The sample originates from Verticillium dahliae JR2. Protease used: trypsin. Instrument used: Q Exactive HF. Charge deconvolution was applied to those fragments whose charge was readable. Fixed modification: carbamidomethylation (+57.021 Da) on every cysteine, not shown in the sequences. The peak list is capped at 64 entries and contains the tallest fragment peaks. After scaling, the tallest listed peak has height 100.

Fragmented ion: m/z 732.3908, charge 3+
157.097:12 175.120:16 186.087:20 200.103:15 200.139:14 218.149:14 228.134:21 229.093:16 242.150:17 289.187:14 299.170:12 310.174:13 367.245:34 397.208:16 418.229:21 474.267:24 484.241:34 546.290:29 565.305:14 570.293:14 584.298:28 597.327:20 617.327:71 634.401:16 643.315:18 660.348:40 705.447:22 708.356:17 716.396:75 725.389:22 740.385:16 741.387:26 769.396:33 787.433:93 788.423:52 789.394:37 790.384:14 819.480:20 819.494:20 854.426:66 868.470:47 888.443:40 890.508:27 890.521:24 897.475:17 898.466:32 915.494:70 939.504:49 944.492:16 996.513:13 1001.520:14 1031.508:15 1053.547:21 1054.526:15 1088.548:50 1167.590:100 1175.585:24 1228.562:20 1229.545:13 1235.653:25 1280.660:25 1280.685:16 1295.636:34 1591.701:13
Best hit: LGGTVHGFVAGGNIQAVAQEAAK
Estimated confidence: near certain
Other candidates: nothing close
Modified residues: none; Calculated mass: 2194.1495 Da; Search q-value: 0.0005; Observed mass: 2194.151 Da; Order not shown by the fragments: L1-G3, T4-H6, G7-F8, A22-K23
Assigned peaks: int. AGG at 186.09, int. QA at 200.10, a3 at 200.14, y2 at 218.15, b3 at 228.13, int. GGN at 229.09, int. IQ at 242.15, y3 at 289.19, int. QAV at 299.17, y4 at 418.23, y5 at 546.29, b6 at 565.31, b13(2+) at 584.30, y6 at 617.33, y7 at 716.40, b16(2+) at 740.39, b8 at 769.40, y8 at 787.43, b9 at 868.47, y9-H2O at 897.48, y9-NH3 at 898.47, y9 at 915.49, b10 at 939.50, b11 at 996.51, b12 at 1053.55, b13 at 1167.59, b14 at 1280.69